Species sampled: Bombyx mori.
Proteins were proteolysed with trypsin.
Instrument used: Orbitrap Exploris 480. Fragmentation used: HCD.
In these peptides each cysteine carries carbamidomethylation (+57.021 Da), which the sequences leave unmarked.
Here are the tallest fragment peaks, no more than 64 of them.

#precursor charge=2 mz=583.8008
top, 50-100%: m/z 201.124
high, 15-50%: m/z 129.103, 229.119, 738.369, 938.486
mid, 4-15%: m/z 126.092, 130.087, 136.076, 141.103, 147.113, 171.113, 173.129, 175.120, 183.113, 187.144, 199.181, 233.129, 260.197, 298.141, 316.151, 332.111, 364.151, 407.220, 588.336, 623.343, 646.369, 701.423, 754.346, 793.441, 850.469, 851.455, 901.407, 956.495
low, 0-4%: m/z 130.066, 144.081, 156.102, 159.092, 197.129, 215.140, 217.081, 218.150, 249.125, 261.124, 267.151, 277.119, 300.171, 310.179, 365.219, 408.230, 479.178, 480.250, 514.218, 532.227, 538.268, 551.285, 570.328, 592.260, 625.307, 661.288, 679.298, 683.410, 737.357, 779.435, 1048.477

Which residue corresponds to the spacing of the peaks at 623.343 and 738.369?
Gap of 115.026 observed, consistent with residue mass 115.027 for aspartate (D).

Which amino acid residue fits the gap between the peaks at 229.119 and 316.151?
Gap of 87.032 observed, consistent with residue mass 87.032 for serine (S).

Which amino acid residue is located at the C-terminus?
Residue: lysine (K).

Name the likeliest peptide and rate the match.
DLSLDSEFLK (0.99)

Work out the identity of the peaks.
y1-H2O = 129.103; y1-NH3 = 130.087; y1 = 147.113; a2 = 201.124; int. SE = 217.081; b2 = 229.119; int. EF-CO = 249.125; y2 = 260.197; int. EF = 277.119; b3-H2O = 298.141; b3 = 316.151; int. DSE = 332.111; int. SEF = 364.151; int. DSEF = 479.178; y5 = 623.343; y6 = 738.369; y7 = 851.455; y8 = 938.486
Likely co-fragmented peptide: KISATSIFFESMPYK, charge 3, m/z 583.64; its peaks: y2 = 310.179; y4 = 538.268; b6 = 588.336; y5 = 625.307; b7 = 701.423; y6 = 754.346